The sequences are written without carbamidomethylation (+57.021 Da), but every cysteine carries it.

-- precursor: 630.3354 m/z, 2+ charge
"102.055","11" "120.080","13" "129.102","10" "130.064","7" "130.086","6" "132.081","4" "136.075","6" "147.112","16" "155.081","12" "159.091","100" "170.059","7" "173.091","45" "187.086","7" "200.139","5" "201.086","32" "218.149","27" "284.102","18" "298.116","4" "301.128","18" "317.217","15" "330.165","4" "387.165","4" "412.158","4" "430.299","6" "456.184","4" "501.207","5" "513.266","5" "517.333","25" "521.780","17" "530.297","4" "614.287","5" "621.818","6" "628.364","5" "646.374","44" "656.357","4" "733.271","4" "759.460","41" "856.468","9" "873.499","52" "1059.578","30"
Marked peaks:
| m/z | ion |
|---|---|
| 147.11 | y1+ |
| 218.15 | y2+ |
| 317.22 | y3+ |
| 430.30 | y4+ |
| 517.33 | y5+ |
| 646.37 | y6+ |
| 759.46 | y7+ |
| 873.50 | y8+ |
| 1059.58 | y9+ |
| 530.30 | y9++ |
| 201.09 | b2+ |
| 387.17 | b3+ |
| 501.21 | b4+ |
| 614.29 | b5+ |
| 129.10 | y1-H2O+ |
| 130.09 | y1-NH3+ |
| 200.14 | y2-H2O+ |
| 628.36 | y6-H2O+ |
| 856.47 | y8-NH3+ |
| 521.78 | y9-NH3++ |
| 173.09 | a2+ |
| 621.82 | prec-NH3++ |
| 301.13 | internal WN |
| 330.17 | internal LES |
| 102.06 | imm E |
| 159.09 | imm W |
Plausible peptides:
* AEWNLESLVAK (99%)
Monoisotopic mass: 1258.6558 Da
Precursor mass error: +0.4 ppm
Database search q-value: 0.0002
Organism: Marchantia polymorpha
Observed mass: 1258.656 Da

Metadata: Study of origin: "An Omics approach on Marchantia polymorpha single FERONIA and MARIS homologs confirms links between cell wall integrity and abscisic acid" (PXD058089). Organism: Marchantia polymorpha. Sample conditions: run type: fraction series; material: thallus with rhizoids; pooled conditions: Tak-1, Tak-2, Mpfer-1, Mpmri-1; extract: strong cation exchange fractionation; fraction: SCX fraction 6. Digestion: trypsin. These are HCD spectra acquired on Q Exactive Plus.